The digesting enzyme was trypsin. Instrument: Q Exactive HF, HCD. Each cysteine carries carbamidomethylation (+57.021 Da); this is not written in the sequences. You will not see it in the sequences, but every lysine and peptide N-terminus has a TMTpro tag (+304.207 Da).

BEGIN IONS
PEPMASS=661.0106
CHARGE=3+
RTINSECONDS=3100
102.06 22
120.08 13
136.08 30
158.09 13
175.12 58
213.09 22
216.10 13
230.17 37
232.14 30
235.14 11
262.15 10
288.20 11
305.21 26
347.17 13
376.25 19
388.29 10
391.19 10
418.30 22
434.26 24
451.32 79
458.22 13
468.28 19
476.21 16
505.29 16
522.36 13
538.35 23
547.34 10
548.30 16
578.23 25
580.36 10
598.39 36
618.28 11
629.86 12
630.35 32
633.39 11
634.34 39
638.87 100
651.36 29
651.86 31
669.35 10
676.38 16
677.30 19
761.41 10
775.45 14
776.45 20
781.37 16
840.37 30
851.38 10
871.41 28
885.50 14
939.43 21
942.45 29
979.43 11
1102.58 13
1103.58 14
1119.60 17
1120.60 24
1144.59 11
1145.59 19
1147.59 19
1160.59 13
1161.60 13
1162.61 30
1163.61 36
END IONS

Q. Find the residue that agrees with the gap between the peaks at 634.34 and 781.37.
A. The gap amounts to 147.03; the matching residue is methionine (M) with oxidation at residue mass 147.04.

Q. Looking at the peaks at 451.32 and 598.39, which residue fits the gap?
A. Peak-to-peak difference 147.07; matches phenylalanine (F), residue mass 147.07.

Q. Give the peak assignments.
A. [(102.06, "E immonium"), (120.08, "F immonium"), (305.21, "whole tag"), (376.25, "b1"), (451.32, "y1"), (505.29, "b2"), (598.39, "y2"), (634.34, "b3"), (781.37, "b4"), (885.50, "y5"), (979.43, "b6-H2O")]

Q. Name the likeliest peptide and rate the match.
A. AEEM[Oxidation]ESVGTEFK (confidence 0.99)

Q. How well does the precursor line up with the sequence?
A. The mass error is +4.7 ppm, as the calculated m/z is 661.0075.

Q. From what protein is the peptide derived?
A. CYP706A6 (AXX17_At4g13850, A0A178V0L4), residues 204 to 215; it is shared, with other genes numbering 8.